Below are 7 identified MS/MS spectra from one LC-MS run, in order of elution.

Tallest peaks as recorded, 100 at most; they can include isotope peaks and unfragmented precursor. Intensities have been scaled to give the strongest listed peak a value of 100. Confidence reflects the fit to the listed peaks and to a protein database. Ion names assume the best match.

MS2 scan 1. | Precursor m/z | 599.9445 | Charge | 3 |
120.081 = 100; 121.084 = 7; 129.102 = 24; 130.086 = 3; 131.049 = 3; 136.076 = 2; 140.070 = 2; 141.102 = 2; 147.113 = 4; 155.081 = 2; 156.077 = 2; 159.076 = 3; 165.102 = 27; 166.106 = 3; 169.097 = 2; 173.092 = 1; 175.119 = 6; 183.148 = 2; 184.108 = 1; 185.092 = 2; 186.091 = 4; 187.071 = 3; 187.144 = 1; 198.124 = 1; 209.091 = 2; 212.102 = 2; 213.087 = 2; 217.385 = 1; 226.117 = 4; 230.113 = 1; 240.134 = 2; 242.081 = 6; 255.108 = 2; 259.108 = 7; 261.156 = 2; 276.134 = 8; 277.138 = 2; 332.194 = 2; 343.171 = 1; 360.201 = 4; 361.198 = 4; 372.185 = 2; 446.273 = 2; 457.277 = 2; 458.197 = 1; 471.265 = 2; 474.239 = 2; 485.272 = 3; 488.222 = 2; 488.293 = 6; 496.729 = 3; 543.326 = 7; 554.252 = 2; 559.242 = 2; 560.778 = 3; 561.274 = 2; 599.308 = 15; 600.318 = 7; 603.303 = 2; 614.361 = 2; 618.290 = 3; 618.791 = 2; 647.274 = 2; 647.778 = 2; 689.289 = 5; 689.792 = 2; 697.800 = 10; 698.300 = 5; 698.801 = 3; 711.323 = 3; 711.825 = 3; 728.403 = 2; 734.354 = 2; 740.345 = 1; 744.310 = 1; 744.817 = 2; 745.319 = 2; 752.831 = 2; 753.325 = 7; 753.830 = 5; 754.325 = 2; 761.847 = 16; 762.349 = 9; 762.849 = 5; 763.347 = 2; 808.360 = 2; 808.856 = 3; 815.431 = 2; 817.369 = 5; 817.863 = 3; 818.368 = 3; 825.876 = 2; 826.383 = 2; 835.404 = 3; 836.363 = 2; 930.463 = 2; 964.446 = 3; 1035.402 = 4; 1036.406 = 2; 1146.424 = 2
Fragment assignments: y(1) +K at 147.113; y(2) +N at 261.156; y(3) +A at 332.194; y(4) +R at 488.293; y(6) +MD at 734.354; y(7) +T at 835.404; y(8) +E at 964.446; y(9)^2+ +R at 560.778; y(10)^2+ +D at 618.290; y(12)^2+ +GE at 711.323; y(13)^2+ +T at 761.847; y(14)^2+ +Q at 825.876; b(2) +FQ at 276.134; y(1)-H2O at 129.102; y(1)-NH3 at 130.086; y(4)-NH3 at 471.265; y(13)-H2O^2+ at 752.831; y(13)-NH3^2+ at 753.325; y(14)-NH3^2+ at 817.369; b(2)-NH3 at 259.108; internal TG at 159.076; internal GE at 187.071; internal QT-H2O at 212.102; internal QT at 230.113; internal DRA at 343.171; internal GEDR at 458.197; F immonium at 120.081; F immonium 13C at 121.084; b(2) 13C at 277.138; y(10)^2+ 13C at 618.791; y(12)^2+ 13C at 711.825; y(13)-NH3^2+ 13C at 753.830; y(13)-NH3^2+ 13C2 at 754.325; y(13)^2+ 13C at 762.349; y(13)^2+ 13C2 at 762.849; y(13)^2+ 13C3 at 763.347; y(14)-NH3^2+ 13C at 817.863; y(14)-NH3^2+ 13C2 at 818.368; y(14)^2+ 13C at 826.383
Matches: {"FQTGEDRETMDRANK": "99%"}
Mass error: +0.3 ppm
Matched intensity: 57%
Probably mixed in: EANKEVAKDSNAPIGTR [z=3] - y(1) at 175.119; y(4) at 446.273; y(5) at 543.326; y(6) at 614.361; y(7) at 728.403; y(8) at 815.431; y(9) at 930.463

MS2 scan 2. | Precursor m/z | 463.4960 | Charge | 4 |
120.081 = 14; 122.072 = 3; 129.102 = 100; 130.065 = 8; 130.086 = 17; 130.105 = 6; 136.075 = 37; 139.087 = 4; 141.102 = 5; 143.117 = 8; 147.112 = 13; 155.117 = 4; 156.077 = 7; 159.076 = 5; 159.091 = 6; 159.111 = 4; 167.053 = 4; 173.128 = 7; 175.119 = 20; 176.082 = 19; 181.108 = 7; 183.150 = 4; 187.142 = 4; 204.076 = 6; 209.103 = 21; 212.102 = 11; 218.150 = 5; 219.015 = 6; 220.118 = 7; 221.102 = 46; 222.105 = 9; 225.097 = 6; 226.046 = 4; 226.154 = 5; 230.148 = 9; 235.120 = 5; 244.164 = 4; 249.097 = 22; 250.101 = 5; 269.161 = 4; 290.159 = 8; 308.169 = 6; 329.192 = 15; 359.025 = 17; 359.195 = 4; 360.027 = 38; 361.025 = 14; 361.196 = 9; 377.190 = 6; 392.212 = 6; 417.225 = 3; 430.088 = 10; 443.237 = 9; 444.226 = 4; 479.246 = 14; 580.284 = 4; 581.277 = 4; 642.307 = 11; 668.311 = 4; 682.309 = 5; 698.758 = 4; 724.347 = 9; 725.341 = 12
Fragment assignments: y(1) +K at 147.112; y(2) +A at 218.150; y(4) +SS at 392.212; y(5) +S at 479.246; y(6) +Y at 642.307; y(13)^3+ at 443.237; b(2) +HA at 209.103; b(3) +V at 308.169; b(6) +SEG at 581.277; b(7) +T at 682.309; b(11)^3+ at 361.196; y(1)-H2O at 129.102; y(1)-NH3 at 130.086; b(3)-H2O at 290.159; b(4)-H2O at 377.190; a(2) at 181.108; Y immonium at 136.075; y(1)-H2O 13C at 130.105
Matches: {"HAVSEGTKAVTKYSSSAK": "99%"}
Mass error: +0.8 ppm
Matched intensity: 41%

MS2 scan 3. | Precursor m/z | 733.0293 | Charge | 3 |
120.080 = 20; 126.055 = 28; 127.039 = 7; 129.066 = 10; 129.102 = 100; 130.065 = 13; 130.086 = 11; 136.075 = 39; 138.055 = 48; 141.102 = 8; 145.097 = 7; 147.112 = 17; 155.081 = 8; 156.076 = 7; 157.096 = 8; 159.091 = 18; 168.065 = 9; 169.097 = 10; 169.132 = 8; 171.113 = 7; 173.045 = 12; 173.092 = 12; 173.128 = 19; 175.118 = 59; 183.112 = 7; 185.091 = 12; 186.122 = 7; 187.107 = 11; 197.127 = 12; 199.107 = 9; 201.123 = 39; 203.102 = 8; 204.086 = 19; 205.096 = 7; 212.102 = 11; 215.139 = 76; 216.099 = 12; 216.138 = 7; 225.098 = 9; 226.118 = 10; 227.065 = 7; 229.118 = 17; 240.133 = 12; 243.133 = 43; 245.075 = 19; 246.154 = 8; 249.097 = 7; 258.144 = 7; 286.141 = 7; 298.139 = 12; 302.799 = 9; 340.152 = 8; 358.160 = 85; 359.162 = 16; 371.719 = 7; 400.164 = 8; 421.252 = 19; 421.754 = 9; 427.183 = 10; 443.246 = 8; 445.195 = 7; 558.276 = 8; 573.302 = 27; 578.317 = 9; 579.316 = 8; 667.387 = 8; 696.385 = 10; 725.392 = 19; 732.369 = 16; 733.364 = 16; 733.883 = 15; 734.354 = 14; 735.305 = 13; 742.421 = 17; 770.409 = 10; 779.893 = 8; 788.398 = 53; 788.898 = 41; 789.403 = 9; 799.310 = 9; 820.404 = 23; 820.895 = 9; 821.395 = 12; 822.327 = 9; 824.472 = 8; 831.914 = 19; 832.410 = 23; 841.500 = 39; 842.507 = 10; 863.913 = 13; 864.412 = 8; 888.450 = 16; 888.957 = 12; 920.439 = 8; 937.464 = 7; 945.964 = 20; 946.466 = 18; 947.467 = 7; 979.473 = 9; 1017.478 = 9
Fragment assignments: y(1) +R at 175.118; y(6) at 742.421; y(6)^2+ at 371.719; y(7) +V at 841.500; y(7)^2+ at 421.252; y(14)^2+ at 820.404; y(15)^2+ +S at 863.913; b(2) +LE at 243.133; b(3) +D at 358.160; b(5) +LS at 558.276; y(6)-NH3 at 725.392; y(7)-NH3 at 824.472; y(14)-CH4SO^2+ at 788.398; y(15)-CH4SO^2+ at 831.914; b(3)-H2O at 340.152; a(2) at 215.139; internal PST at 286.141; internal EDLS at 445.195; b(3) 13C at 359.162; y(7)^2+ 13C at 421.754; y(14)-CH4SO^2+ 13C at 788.898; y(14)-CH4SO^2+ 13C2 at 789.403; y(15)-CH4SO^2+ 13C at 832.410; y(7) 13C at 842.507; y(15)^2+ 13C at 864.412
Matches: {"LEDLSPSTHNM(ox)DVPNVTRR": "90%"}
Mass error: +3.1 ppm
Matched intensity: 38%

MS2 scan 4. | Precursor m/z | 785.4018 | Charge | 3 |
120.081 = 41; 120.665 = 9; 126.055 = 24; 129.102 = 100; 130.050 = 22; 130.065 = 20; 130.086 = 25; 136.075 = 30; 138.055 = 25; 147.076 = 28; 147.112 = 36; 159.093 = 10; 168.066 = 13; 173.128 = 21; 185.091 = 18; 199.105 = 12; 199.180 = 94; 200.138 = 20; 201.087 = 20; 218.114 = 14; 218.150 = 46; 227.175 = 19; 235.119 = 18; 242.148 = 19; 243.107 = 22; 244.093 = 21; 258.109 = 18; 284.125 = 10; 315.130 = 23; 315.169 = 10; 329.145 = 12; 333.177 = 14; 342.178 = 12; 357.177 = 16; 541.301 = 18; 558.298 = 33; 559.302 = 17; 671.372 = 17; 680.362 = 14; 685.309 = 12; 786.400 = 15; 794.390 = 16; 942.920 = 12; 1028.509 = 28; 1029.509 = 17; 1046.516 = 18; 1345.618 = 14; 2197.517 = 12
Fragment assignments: y(1) +K at 147.112; y(2) +A at 218.150; y(3) +D at 333.177; y(6) +TVF at 680.362; y(7) +N at 794.390; y(9) +PH at 1028.509; b(2) +LI at 227.175; b(6) at 541.301; y(1)-H2O at 129.102; y(1)-NH3 at 130.086; y(2)-H2O at 200.138; y(3)-H2O at 315.169; a(2) at 199.180; internal GDA at 244.093; internal DAA at 258.109; internal GDAA at 315.130; internal NQV at 342.178; internal IGDA at 357.177; F immonium at 120.081; y(9) 13C at 1029.509
Matches: {"LIGDAAKNQVAMNPHNTVFDAK": "90%"}
Mass error: -0.5 ppm
Matched intensity: 54%

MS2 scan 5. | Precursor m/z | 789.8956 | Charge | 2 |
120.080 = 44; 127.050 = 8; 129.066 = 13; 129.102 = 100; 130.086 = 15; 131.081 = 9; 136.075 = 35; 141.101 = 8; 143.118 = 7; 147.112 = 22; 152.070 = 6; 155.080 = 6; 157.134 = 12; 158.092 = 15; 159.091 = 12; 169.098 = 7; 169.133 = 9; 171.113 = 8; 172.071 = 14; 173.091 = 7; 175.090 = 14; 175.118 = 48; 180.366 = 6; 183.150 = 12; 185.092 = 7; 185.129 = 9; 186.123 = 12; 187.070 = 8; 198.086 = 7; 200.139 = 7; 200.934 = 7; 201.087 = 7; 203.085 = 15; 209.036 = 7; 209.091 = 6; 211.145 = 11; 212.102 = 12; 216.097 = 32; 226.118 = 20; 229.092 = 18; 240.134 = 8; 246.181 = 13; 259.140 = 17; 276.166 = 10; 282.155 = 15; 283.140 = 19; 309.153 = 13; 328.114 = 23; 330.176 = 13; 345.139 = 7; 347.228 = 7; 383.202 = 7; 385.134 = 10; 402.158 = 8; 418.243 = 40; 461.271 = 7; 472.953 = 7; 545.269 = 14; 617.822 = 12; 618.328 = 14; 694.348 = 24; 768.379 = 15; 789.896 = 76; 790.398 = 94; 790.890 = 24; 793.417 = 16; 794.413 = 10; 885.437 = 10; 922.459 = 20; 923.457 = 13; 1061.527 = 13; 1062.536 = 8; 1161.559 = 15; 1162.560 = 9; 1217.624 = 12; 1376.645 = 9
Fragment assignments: y(1) +R at 175.118; y(2) +T at 276.166; y(4) +AA at 418.243; y(6) +FE at 694.348; y(7) +V at 793.417; y(8) +E at 922.459; y(11)^2+ +GVR at 617.822; b(2) +TN at 216.097; b(3) +E at 345.139; b(4) +G at 402.158; b(8) at 885.437; b(10) +FE at 1161.559; y(1)-NH3 at 158.092; y(2)-NH3 at 259.140; y(3)-NH3 at 330.176; y(9)-NH3 at 1061.527; y(11)-NH3 at 1217.624; b(2)-H2O at 198.086; b(3)-NH3 at 328.114; b(4)-NH3 at 385.134; precursor^2+ at 789.896; F immonium at 120.080; y(11)^2+ 13C at 618.328; precursor^2+ 13C at 790.398; y(8) 13C at 923.457; y(9)-NH3 13C at 1062.536; b(10) 13C at 1162.560
Matches: {"TNEGVREVFEAATR": "99%"}
Mass error: -2.0 ppm
Matched intensity: 49%

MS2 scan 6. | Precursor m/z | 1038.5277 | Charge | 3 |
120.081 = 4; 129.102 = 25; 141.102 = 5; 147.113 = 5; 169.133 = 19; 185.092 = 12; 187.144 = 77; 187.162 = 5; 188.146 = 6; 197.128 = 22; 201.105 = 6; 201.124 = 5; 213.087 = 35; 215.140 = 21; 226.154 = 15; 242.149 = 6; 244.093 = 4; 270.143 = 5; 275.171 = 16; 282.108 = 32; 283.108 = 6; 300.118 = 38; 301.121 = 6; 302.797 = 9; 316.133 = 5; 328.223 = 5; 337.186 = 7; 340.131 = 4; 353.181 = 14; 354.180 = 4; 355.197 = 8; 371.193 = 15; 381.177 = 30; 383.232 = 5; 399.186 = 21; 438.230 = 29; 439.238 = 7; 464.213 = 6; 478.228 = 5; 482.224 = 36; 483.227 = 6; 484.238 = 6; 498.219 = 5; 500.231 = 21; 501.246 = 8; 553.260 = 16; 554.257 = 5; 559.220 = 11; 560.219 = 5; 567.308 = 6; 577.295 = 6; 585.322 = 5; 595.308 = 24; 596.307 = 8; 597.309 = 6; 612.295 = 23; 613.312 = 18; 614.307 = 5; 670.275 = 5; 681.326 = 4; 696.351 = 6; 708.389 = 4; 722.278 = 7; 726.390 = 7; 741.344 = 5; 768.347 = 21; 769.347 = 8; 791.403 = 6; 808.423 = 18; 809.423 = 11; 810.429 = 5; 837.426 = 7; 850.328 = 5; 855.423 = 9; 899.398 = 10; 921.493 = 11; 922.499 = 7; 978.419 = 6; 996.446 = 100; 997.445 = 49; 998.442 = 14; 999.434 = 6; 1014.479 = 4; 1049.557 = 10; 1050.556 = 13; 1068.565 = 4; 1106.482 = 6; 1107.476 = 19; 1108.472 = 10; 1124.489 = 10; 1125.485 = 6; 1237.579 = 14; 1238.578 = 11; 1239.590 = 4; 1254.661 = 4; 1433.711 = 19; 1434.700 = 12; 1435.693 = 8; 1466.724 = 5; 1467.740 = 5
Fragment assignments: y(1) +K at 147.113; y(3) +GA at 275.171; y(4) +Y at 438.230; y(5) +D at 553.260; y(6) +Q at 681.326; y(7) +S at 768.347; y(8) +M at 899.398; y(9) +P at 996.446; y(10) +Q at 1124.489; y(11) +L at 1237.579; y(13) +PV at 1433.711; b(2) +TL at 215.140; b(6) at 613.312; y(1)-H2O at 129.102; y(2)-NH3 at 201.124; y(9)-H2O at 978.419; y(10)-H2O at 1106.482; y(10)-NH3 at 1107.476; y(18)-NH3^2+ at 1014.479; b(2)-H2O at 197.128; b(6)-H2O at 595.308; b(7)-H2O at 696.351; b(19)-H2O^2+ at 1050.556; a(2) at 187.144; a(6) at 585.322; internal PD-CO at 185.092; internal PD at 213.087; internal PK at 226.154; internal LQ at 242.149; internal QD at 244.093; internal PDS-H2O at 282.108; internal PDS at 300.118; internal PMS at 316.133; internal TII at 328.223; internal EPK-H2O at 337.186; internal EPK at 355.197; internal PDSV at 399.186; internal EPKE at 484.238; internal PDSVT at 500.231; internal PMSQD at 559.220; internal PKEEQ at 612.295; internal PMSQDY at 722.278; a(2) 13C at 188.146; internal PDS-H2O 13C at 283.108; internal PDS 13C at 301.121; internal PMSQD 13C at 560.219; b(6)-H2O 13C at 596.307; b(6)-H2O 13C2 at 597.309; y(7) 13C at 769.347; y(9) 13C at 997.445; y(9) 13C2 at 998.442; y(10)-NH3 13C at 1108.472; y(10) 13C at 1125.485; y(11) 13C at 1238.578; y(11) 13C2 at 1239.590
Matches: {"TLPDSVTIIEPKEEQPVLQPMSQDYGAK": "90%"}
Mass error: -0.8 ppm
Matched intensity: 70%

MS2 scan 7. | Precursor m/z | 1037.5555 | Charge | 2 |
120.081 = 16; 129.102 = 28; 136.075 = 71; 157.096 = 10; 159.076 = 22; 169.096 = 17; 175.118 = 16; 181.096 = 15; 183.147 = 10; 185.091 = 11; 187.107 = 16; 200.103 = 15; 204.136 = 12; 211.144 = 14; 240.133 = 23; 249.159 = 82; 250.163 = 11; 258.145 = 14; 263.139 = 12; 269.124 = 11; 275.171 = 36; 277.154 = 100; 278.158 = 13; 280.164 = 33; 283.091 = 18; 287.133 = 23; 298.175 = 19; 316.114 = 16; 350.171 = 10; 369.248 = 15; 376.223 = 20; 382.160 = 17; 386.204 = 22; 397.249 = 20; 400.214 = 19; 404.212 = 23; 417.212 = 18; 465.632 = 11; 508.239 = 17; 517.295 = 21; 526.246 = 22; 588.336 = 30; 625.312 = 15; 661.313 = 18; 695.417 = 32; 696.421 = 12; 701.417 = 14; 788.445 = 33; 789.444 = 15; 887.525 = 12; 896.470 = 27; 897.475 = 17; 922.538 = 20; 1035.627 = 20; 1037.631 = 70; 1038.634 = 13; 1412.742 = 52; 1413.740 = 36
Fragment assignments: y(2) +GK at 204.136; y(3) +A at 275.171; y(4) +E at 404.212; y(5) +I at 517.295; y(6) +A at 588.336; y(7) +L at 701.417; y(8) +S at 788.445; y(9) +V at 887.525; y(14) at 1412.742; b(2) +LY at 277.154; b(3) +V at 376.223; y(1)-H2O at 129.102; y(2)-NH3 at 187.107; y(3)-NH3 at 258.145; y(4)-H2O at 386.204; a(2) at 249.159; internal SA at 159.076; internal PL-CO at 183.147; internal AQ at 200.103; internal PL at 211.144; internal YV at 263.139; internal SAQ-H2O at 269.124; internal SAQ at 287.133; internal GEE at 316.114; internal YVS at 350.171; internal PLGEE at 526.246; Y immonium at 136.075; a(2) 13C at 250.163; b(2) 13C at 278.158; y(8) 13C at 789.444; y(14) 13C at 1413.740
Matches: {"LYVSAQPLGEEVSLAIEAGK": "99%"}
Mass error: -1.4 ppm
Matched intensity: 60%
Source protein: Elongation factor 2 (ALT_3741, A0AAN6BNU2)

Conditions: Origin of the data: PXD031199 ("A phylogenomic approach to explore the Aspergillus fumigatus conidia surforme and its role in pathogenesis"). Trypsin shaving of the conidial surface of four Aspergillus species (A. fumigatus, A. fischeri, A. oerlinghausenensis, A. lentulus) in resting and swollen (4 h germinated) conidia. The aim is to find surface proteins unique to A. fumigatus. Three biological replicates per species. Recorded for this sample: material: conidial surface peptides (trypsin shaving); medium: potato dextrose agar. The proteins underwent trypsin digestion. These spectra were measured on Q Exactive HF.